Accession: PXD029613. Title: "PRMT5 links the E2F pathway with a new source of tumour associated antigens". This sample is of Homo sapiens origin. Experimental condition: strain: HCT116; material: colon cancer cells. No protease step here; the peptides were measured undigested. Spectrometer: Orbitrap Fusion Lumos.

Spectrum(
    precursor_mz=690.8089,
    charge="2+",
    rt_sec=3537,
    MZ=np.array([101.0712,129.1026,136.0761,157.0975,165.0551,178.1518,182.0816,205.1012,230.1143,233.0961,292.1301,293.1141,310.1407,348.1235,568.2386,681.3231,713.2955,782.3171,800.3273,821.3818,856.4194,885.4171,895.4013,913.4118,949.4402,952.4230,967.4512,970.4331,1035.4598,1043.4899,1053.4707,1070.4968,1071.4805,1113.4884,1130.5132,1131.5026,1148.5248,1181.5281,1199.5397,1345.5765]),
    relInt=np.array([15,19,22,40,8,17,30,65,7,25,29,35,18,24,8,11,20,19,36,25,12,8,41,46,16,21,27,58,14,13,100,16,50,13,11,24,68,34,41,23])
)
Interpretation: TMDLDHSIGTQY
Posterior probability: 99%
Theoretical neutral mass: 1379.6027 Da; Precursor error: +0.4 ppm; Explained intensity: 78%; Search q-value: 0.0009; From protein: TOX high mobility group box family member 4 (TOX4, O94842); Taxon: Homo sapiens; Neutral mass: 1379.603 Da; Stretches of unproven order: T1-M2, L4-H6
Fragment ions: 1053.4707: b(10)-18; 1148.5248: y(10); 205.1012: a(2); 970.4331: b(9); 1071.4805: b(10); 913.4118: b(8); 1199.5397: b(11); 895.4013: b(8)-18; 800.3273: b(7); 293.1141: y(2)-17; 1181.5281: b(11)-18; 182.0816: y(1); 292.1301: y(2)-18; 233.0961: b(2); 1131.5026: y(10)-17; 348.1235: b(3); 136.0761: immonium Y; 952.4230: b(9)-18; 713.2955: b(6); 782.3171: b(7)-18; 310.1407: y(2); 101.0712: immonium Q; 1043.4899: a(10); 1130.5132: y(10)-18; 885.4171: a(8); 230.1143: internal-TQ